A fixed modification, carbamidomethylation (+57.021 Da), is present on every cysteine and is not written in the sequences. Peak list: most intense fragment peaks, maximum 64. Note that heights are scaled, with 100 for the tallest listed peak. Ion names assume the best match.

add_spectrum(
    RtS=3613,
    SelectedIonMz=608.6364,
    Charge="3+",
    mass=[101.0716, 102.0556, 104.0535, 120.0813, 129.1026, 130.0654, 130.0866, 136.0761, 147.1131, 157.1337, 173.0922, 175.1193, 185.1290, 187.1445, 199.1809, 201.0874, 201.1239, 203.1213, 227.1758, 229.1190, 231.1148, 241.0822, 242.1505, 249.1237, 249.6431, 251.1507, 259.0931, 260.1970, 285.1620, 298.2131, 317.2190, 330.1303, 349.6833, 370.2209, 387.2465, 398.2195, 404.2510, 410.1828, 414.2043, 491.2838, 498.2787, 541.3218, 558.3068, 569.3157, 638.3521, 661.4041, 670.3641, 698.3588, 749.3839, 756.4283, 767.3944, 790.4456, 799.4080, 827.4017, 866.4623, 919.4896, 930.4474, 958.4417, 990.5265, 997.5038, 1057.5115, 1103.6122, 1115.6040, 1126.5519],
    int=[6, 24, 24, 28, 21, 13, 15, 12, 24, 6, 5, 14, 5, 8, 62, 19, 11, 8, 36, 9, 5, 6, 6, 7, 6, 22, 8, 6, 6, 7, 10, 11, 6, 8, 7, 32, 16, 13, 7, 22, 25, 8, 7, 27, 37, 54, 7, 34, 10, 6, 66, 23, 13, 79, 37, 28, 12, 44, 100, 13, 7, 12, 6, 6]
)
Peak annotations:
b7: 827.4017
y7: 767.3944
b8: 958.4417
y8: 866.4623
y6: 638.3521
b6: 698.3588
imm. F: 120.0813
b5: 569.3157
b4: 498.2787
imm. M: 104.0535
y1: 147.1131
imm. E: 102.0556
y5: 491.2838
y1-H2O: 129.1026
internal AE: 201.0874
y4: 404.2510
y1-NH3: 130.0866
a7: 799.4080
y9: 997.5038
a8: 930.4474
internal VE-CO: 201.1239
internal AEE: 330.1303
y7-H2O: 749.3839
y3: 317.2190
internal VE: 229.1190
b3: 370.2209
internal EE: 259.0931
a5: 541.3218
internal MV-CO: 203.1213
b9: 1057.5115
a6: 670.3641
b7++: 414.2043
y2: 260.1970
internal EE-H2O: 241.0822
b4++: 249.6431
b6++: 349.6833
y10: 1126.5519
imm. Q: 101.0716
b5++: 285.1620
internal MV: 231.1148
internal AE-CO: 173.0922
Likeliest peptide: RNVQAEEMVEFSSGLK
How sure: secure, 99%
Other possibilities: nothing close
Elemental formula: C77H126N22O27S
Mass error: -0.5 ppm
Intensity explained: 60%
Organism: Homo sapiens
Order taken from the database: R1-V3

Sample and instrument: Organism(s): Homo sapiens. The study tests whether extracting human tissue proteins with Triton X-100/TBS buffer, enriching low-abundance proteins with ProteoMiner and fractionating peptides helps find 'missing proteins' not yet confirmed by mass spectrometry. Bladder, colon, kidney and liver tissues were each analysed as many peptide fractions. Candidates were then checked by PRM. Sample conditions: material: kidney tissue; method: LC-MS/MS, Q Exactive HF. The data were collected using HCD fragmentation.